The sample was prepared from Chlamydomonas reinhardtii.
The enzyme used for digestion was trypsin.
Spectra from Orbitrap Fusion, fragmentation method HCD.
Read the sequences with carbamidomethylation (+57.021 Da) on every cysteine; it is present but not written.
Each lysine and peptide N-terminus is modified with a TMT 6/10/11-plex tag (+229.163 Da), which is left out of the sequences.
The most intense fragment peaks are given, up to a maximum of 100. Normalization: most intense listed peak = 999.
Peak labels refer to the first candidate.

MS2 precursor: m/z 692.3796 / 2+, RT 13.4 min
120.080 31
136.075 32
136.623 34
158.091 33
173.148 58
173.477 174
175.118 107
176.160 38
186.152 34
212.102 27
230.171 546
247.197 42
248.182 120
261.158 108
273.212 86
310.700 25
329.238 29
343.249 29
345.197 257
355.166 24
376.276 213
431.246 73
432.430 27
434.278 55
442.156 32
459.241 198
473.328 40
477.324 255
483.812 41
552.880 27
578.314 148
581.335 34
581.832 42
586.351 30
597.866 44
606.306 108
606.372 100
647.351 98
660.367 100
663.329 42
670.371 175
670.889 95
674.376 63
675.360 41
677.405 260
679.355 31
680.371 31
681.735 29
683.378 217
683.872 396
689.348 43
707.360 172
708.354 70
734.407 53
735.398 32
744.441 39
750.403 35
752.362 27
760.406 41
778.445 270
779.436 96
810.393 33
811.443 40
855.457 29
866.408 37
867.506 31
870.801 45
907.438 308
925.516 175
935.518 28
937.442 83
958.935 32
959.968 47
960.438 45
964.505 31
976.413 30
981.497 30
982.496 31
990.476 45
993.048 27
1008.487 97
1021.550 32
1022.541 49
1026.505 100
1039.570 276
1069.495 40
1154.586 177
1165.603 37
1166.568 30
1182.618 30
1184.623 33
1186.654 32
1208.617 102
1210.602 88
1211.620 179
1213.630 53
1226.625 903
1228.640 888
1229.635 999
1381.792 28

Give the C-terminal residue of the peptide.
It is lysine (K).

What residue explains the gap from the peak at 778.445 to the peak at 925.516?
The match is phenylalanine (F): gap 147.071, residue mass 147.068.

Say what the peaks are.
376.276: y1 +K
477.324: y2 +T
606.372: y3 +E
677.405: y4 +A
778.445: y5 +T
925.516: y6 +F
1039.570: y7 +N
345.197: b1 +D
459.241: b2 +N
606.306: b3 +F
707.360: b4 +T
907.438: b6 +AE
1008.487: b7 +T
1021.550: y7-H2O
1022.541: y7-NH3
689.348: b4-H2O
990.476: b7-H2O
431.246: a2
578.314: a3
683.378: prec-H2O++
683.872: prec-NH3++
120.080: Imm-F
230.171: tag ion

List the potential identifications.
- DNFTAETK (prob. 99%)

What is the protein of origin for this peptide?
Uncharacterized protein (CHLRE_09g408300v5, A0A2K3DFE9), residues 5 to 12; the same sequence is also encoded elsewhere (other genes: 1).

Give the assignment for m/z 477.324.
Ion: y2. m/z: 477.324. Corresponds to the last 2 residues (TK), charge 1+.

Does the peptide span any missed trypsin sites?
No missed sites.